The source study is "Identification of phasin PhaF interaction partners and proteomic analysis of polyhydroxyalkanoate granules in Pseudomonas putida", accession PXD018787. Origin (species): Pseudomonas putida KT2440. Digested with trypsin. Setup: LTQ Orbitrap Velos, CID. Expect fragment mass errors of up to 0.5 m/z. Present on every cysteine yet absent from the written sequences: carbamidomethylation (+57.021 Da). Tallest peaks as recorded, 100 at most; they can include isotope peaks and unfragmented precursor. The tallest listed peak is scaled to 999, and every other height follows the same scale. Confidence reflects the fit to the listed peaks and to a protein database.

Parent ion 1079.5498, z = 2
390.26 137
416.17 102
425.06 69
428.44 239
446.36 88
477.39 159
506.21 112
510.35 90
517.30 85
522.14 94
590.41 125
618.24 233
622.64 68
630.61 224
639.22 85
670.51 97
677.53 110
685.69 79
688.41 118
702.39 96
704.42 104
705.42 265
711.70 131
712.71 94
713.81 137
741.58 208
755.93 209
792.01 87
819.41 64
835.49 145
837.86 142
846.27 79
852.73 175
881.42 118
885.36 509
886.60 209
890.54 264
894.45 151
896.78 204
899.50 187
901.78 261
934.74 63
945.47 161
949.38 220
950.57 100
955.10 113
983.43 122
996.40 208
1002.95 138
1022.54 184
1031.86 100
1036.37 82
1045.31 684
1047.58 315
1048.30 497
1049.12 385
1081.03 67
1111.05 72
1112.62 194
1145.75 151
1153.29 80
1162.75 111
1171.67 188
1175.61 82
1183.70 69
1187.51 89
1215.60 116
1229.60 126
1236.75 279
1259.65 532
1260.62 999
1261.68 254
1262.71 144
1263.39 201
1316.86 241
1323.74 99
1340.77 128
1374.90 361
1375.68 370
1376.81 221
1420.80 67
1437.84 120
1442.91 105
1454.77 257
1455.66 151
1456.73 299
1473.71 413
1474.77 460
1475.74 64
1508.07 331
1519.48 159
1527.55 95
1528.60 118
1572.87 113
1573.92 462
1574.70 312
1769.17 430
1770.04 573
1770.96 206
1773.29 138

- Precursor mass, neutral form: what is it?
  The neutral mass is 2157.085 Da, from (m/z − 1.00728) × 2.

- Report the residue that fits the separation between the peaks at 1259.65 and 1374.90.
  Delta = 115.25; match: aspartate (D) (residue mass 115.03).

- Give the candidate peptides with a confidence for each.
  M(+15.99)LEPVVVDPASNWPLFAEK
Estimated confidence: 0.90

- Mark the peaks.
  * 390.26 = b3
* 477.39 = y4-NH3
* 590.41 = y5-NH3
* 630.61 = y11(2+)
* 685.69 = b6
* 704.42 = y6
* 881.42 = b8-H2O
* 885.36 = y16(2+)
* 890.54 = y7
* 899.50 = b8
* 996.40 = b9
* 1162.75 = y10
* 1259.65 = y11
* 1374.90 = y12
* 1454.77 = b13
* 1455.66 = b13+i
* 1456.73 = y13-NH3
* 1473.71 = y13
* 1474.77 = y13+i
* 1572.87 = y14
* 1769.17 = y16
* 1770.04 = y16+i

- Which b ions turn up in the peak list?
  b3, b6, b8, b9 and b13.

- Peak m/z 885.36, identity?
  The ion y16(2+) accounts for m/z 885.36: the last 16 residues (PVVVDPASNWPLFAEK), charge 2+.

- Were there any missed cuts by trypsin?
  Zero.